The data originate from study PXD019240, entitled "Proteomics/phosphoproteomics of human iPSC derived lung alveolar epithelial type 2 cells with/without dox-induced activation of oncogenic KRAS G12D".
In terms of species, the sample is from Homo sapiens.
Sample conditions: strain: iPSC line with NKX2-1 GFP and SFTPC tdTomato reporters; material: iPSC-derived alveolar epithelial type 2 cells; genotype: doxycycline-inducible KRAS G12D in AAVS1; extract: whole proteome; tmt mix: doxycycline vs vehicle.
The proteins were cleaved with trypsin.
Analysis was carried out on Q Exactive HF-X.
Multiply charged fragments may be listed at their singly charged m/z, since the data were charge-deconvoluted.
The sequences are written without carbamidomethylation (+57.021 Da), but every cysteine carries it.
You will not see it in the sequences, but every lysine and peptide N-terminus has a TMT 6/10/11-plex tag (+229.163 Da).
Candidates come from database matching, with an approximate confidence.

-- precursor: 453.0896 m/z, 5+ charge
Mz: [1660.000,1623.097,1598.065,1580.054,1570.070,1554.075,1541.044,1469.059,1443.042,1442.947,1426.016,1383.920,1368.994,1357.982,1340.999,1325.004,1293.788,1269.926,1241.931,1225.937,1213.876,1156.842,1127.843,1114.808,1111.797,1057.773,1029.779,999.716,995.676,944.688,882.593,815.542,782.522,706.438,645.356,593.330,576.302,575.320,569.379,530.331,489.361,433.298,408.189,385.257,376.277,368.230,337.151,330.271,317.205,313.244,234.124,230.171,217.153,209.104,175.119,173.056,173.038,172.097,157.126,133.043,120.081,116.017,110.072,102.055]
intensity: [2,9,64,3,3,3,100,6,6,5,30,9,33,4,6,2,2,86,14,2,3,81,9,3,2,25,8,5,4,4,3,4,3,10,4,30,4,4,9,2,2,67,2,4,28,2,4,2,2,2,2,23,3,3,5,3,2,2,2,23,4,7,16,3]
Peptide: KKLVIVGDGACGK
P(correct): 99%
Chemical formula: C90[13C]16H185N21[15N]4O25S
Error: +0.2 ppm
Backbone bonds with an ion: 11 of 12
Precursor neutral mass: 2260.412 Da
Peak assignments: y1 376.28, y2 433.30, y2++ 217.15, y3 593.33, b2 944.69, b3 1057.77, b4 1156.84, b5 1269.93, b6 1368.99, b7 1426.02, b8 1541.04, b9 1598.07, y3-H2O 575.32, y3-NH3 576.30, b9-H2O 1580.05, a3 1029.78, a5 1241.93, a6 1341.00, a9 1570.07, internal GD 173.06, imm(C(cam)) 133.04, tag ion 230.17